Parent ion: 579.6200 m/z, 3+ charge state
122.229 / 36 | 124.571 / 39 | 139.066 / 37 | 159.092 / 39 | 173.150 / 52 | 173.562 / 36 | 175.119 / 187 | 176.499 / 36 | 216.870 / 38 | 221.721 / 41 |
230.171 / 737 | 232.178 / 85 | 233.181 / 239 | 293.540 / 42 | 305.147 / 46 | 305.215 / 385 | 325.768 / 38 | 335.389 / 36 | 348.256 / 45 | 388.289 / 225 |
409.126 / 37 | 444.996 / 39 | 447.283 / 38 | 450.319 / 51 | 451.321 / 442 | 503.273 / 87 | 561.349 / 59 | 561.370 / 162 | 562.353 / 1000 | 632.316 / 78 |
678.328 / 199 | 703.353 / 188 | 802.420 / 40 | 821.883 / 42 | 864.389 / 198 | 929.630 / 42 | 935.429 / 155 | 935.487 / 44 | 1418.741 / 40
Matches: {"(tmtpro)-EEDEGAVAEAAWR": "confident"}
PTMs: a TMTpro tag on the N-terminus | Theoretical neutral mass: 1735.8338 Da | Bonds covered: 7 of 12 | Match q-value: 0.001 | Source protein: Calcium uptake protein 3, mitochondrial (Micu3, A0A8I6A2H6) | Taxon: Rattus norvegicus
Fragment annotation:
* 159.092 = W immonium
* 175.119 = y1
* 305.215 = intact tag
* 503.273 = y4
* 632.316 = y5
* 678.328 = b3
* 703.353 = y6
* 802.420 = y7
* 864.389 = b5
* 935.429 = b6

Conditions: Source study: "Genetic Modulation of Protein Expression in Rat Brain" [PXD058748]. Organism(s): Rattus norvegicus. Conditions of this sample: material: whole brain. The digesting enzyme was trypsin. Instrument and fragmentation method: Orbitrap Fusion, HCD.